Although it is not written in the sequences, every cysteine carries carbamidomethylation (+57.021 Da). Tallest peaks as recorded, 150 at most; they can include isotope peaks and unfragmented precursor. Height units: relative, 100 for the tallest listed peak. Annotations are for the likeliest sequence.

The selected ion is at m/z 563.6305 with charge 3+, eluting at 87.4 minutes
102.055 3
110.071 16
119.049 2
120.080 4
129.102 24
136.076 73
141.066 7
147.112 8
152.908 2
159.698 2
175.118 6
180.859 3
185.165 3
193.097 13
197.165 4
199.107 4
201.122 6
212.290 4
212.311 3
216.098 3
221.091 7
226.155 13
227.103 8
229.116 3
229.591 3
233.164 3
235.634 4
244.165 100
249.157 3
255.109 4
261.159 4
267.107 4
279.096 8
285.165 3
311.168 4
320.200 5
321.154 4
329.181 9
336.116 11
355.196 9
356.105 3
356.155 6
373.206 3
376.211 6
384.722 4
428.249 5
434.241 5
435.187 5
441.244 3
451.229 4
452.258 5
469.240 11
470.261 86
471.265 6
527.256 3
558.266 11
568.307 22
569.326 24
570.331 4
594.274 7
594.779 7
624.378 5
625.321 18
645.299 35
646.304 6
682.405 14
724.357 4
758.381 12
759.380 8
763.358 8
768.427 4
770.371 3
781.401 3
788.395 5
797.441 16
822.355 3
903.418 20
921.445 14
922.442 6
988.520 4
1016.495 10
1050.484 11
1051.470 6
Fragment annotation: 175.118 y1 +R, 558.266 y4 +GYY, 645.299 y5 +S, 758.381 y6 +I, 921.445 y7 +Y, 1050.484 y8 +E, 594.274 y9++ +H, 724.357 y11++ +FI, 320.200 b5++, 768.427 b6 +E, 384.722 b6++, 321.154 y2-NH3, 376.211 b6-NH3++, 527.256 internal FIHE, 102.055 Imm-E, 110.071 Imm-H, 120.080 Imm-F, 136.076 Imm-Y, 594.779 y9++ isotope, 646.304 y5 isotope, 759.380 y6 isotope, 922.442 y7 isotope
Shortlist:
* KLFIHEYISGYYR, 0.99
PTMs: none | Formula: C82H117N19O20 | Monoisotopic mass: 1687.8722 Da | Error: -1.5 ppm | Intensity explained: 30% | Bonds covered: 8 of 12 | Protein: Broad substrate specificity ATP-binding cassette transporter ABCG2 (Abcg2, Q7TMS5) | Residues: 453-465 | Protein's organism: Mus musculus | Neutral mass: 1687.870 Da | Residues the ladder does not order: K1-L2, F3-I4, G10-Y12

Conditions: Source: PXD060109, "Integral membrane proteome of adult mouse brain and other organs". Sample from Mus musculus. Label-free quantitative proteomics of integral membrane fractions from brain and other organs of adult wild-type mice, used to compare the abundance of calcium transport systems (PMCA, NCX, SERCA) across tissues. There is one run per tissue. Sample conditions: genotype: wild type; material: kidney; extract: integral membrane fraction (carbonate-extracted); time: adult. Peptides were generated by digestion with trypsin.